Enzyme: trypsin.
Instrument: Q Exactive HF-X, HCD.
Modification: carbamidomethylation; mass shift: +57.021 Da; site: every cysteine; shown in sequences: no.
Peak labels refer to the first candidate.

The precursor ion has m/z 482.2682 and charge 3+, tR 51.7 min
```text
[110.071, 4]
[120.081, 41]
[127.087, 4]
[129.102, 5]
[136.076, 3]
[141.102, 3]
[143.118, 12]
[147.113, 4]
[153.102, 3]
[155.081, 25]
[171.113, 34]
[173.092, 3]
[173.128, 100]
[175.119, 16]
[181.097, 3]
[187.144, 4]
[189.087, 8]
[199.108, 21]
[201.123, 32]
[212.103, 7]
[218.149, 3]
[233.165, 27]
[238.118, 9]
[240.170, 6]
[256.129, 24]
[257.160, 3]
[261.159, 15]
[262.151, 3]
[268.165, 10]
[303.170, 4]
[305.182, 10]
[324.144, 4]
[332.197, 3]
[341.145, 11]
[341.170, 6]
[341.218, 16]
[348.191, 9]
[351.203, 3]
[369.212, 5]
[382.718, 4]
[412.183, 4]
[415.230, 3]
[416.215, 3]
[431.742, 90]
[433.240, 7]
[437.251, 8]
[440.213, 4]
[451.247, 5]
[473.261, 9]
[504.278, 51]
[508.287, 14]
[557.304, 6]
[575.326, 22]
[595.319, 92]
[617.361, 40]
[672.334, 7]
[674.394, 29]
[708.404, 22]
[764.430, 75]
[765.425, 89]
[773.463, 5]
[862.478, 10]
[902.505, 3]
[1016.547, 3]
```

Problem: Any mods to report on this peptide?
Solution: Yes. Present: a diglycine remnant of ubiquitin on K10.

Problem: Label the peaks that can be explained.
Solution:
- 120.081: immonium F
- 175.119: y1
- 233.165: a2
- 261.159: b2
- 262.151: y2
- 332.197: b3
- 557.304: y9^2
- 575.326: y4
- 672.334: b6
- 674.394: y5
- 773.463: y6
- 902.505: y7
- 1016.547: y8

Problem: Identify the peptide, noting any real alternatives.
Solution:
* IFAPNEVVAK(+114.04)SR, very high, 99%

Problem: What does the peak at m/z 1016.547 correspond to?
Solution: For m/z 1016.547, the assignment is y8: the last 8 residues (NEVVAKSR), charge 1+.

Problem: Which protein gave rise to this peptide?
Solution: 60s ribosomal protein l20 (A0A0F7SYB0), residues 69 to 80.

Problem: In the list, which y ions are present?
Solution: y1, y2, y4, y5, y6, y7, y8 and y9.